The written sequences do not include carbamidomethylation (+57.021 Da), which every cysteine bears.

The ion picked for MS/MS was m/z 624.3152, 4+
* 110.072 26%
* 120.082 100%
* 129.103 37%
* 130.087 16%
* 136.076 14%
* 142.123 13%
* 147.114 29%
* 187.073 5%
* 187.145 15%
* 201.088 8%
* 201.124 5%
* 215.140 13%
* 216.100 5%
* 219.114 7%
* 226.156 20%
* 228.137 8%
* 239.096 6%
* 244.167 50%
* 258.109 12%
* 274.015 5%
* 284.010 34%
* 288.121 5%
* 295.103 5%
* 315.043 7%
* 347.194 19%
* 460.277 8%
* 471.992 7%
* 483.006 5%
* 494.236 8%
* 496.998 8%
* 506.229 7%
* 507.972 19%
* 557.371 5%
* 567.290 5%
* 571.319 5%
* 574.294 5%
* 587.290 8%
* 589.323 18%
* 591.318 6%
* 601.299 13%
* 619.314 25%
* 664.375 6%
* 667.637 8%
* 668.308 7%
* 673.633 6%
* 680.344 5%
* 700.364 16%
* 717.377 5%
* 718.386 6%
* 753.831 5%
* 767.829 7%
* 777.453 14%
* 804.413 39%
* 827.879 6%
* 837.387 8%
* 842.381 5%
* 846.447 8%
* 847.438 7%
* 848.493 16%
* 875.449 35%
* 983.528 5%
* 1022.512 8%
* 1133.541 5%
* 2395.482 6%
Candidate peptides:
1. VDPEGKITGEAFVQ[Deamidated]FASQELAEK (80%)
2. VDPEGKITGEAFVQFASQELAEK isolated at M+1 (10%)
Protein match: Heterogeneous nuclear ribonucleoprotein F (HNRNPF, P52597)
Location: 145-167
Protein's organism: Homo sapiens
Measured neutral mass: 2493.232 Da
Fragment ions, taking the likeliest candidate: 147.114: y1, 347.194: y3, 460.277: y4, 589.323: y5, 717.377: y6, 804.413: y7, 875.449: y8, 1022.512: y9, 129.103: y1-H2O, 130.087: y1-NH3, 571.319: y5-H2O, 700.364: y6-NH3, 1133.541: y10-H2O, 258.109: int GEA, 288.121: int TGE, 120.082: imm(F)

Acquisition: The material is from Homo sapiens. The technique used to fragment the peptides was HCD.